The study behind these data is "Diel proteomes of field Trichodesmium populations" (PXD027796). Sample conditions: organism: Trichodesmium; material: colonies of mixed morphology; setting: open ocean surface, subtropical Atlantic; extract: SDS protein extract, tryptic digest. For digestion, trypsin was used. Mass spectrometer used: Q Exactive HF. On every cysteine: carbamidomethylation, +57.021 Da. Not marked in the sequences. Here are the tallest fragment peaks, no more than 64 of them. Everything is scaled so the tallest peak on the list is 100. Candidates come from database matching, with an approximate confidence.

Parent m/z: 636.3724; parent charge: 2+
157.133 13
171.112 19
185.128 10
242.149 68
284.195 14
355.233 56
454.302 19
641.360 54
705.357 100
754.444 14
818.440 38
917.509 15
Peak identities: {"705.357": "y6", "818.440": "y7 +I", "917.509": "y8 +V", "171.112": "b2 +AV", "242.149": "b3 +A", "355.233": "b4 +L", "454.302": "b5 +V", "641.360": "y6-CH4SO", "754.444": "y7-CH4SO", "157.133": "int(AL-CO)", "185.128": "int(AL)", "284.195": "int(VAL)"}
Peptide candidates: {"AVALVIPEM(ox)KGK": 0.90}
Modifications: oxidation on M9; Calculated monoisotopic mass: 1270.7319 Da; Explained intensity: 100%; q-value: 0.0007; Neutral mass: 1270.730 Da